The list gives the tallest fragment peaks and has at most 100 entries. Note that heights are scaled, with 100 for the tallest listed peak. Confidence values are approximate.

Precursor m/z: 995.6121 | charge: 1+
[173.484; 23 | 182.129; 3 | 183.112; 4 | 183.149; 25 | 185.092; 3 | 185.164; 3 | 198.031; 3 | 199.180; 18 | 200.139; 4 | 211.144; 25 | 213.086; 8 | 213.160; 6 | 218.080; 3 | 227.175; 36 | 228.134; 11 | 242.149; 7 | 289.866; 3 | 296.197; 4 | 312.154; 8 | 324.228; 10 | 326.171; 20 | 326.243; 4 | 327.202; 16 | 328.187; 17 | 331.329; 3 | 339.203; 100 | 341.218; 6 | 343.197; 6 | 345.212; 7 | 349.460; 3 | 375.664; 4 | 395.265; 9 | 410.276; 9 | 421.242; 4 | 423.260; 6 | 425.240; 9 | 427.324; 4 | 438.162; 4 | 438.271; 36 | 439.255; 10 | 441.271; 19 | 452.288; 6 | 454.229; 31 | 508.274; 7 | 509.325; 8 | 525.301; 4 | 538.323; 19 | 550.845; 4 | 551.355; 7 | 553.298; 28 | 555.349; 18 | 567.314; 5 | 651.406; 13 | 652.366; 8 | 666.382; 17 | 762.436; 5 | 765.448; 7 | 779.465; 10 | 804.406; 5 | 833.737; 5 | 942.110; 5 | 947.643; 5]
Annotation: 345.21 [y3], 555.35 [y5], 227.18 [b2], 326.24 [b3], 441.27 [b4], 538.32 [b5], 651.41 [b6], 779.47 [b7], 327.20 [y3-H2O], 652.37 [y6-H2O], 423.26 [b4-H2O], 762.44 [b7-NH3], 199.18 [a2], 312.15 [internal-VDP], 326.17 [internal-DPI], 328.19 [internal-LVD], 339.20 [internal-PIQ], 341.22 [internal-IQV], 425.24 [internal-LVDP], 438.27 [internal-PIQV], 454.23 [internal-DPIQ]
Best match: ILVDPIQVV
Probability correct: 99%
Close rivals: none
Molecular formula: C47H82N10O13
Theoretical neutral mass: 994.6063 Da
Mass error: -1.5 ppm
Bonds covered: 6 of 8
Species: Homo sapiens
Neutral mass: 994.605 Da

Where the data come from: Organism(s): Homo sapiens. No protease was used to prepare these peptides. Source instrument: Orbitrap Fusion.